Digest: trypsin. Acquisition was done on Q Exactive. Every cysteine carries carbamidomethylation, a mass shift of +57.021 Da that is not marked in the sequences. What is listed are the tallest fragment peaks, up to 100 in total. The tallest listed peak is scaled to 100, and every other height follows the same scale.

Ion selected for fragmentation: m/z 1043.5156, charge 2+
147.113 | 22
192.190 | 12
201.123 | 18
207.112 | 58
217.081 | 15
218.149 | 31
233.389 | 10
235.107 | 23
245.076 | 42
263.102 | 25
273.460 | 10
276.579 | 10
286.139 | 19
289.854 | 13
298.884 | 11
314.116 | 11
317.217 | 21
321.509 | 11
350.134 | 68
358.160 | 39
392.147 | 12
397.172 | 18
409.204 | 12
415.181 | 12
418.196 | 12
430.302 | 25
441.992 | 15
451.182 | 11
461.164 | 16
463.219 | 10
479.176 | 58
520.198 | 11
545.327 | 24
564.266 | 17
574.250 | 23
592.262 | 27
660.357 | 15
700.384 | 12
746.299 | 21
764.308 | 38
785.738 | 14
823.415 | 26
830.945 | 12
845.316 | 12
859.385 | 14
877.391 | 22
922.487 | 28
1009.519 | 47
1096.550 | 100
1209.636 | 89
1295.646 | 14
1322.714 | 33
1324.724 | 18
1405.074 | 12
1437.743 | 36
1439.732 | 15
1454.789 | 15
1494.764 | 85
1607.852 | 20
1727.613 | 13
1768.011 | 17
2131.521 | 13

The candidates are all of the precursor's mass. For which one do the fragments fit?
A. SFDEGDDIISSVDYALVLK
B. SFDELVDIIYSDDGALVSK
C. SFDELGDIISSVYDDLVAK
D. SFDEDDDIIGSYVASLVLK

Choice C (SFDELGDIISSVYDDLVAK). Per candidate, the matched b and y ions number 5 for A, 7 for B, 21 for C and 5 for D.

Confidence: 99%
Labelled peaks: {"y1": 147.113, "y2-NH3": 201.123, "a2": 207.112, "internal-DE-CO": 217.081, "y2": 218.149, "b2": 235.107, "internal-DE": 245.076, "internal-FD": 263.102, "internal-LGD": 286.139, "y3": 317.217, "b3": 350.134, "internal-DEL": 358.160, "internal-FDE": 392.147, "internal-DELG": 415.181, "y4": 430.302, "a4": 451.182, "b4-H2O": 461.164, "b4": 479.176, "y5": 545.327, "a5": 564.266, "b5-H2O": 574.250, "b5": 592.262, "y6": 660.357, "b7-H2O": 746.299, "b7": 764.308, "y7": 823.415, "b8-H2O": 859.385, "b8": 877.391, "y8": 922.487, "y9": 1009.519, "y10": 1096.550, "y11": 1209.636, "y12": 1322.714, "y13": 1437.743, "y14": 1494.764, "y15": 1607.852}